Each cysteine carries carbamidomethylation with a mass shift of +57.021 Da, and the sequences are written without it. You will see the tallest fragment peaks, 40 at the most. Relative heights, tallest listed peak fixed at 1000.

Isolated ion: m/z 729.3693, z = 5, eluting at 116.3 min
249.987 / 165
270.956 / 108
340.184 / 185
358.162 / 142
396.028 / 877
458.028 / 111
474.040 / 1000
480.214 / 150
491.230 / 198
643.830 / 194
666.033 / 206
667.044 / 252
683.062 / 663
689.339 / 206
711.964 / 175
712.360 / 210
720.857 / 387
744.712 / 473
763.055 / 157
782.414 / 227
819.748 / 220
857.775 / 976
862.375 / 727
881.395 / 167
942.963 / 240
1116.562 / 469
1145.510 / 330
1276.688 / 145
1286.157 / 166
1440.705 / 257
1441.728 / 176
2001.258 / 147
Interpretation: SHPYFTEPLPELPHLNTTKPVVYTCGTMKER
Chance of being right: 90%
Theoretical neutral mass: 3641.8011 Da | Bond coverage: 11 of 30 | Measured neutral mass: 3641.810 Da
Assignments:
857.775 y22+++
862.375 b7
744.712 y19+++
1116.562 y19++
720.857 y12++
1145.510 y9
1440.705 y12
942.963 y16++
782.414 y20+++
712.360 y18+++
340.184 int EPL
711.964 y30^5
881.395 y7
1286.157 y22++
480.214 b8++
358.162 b6-H2O++

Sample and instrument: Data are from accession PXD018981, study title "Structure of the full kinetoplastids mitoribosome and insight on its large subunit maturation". The study covers Leishmania tarentolae and Trypanosoma cruzi cruzi. The protease used was trypsin. The peptides were measured on Q Exactive.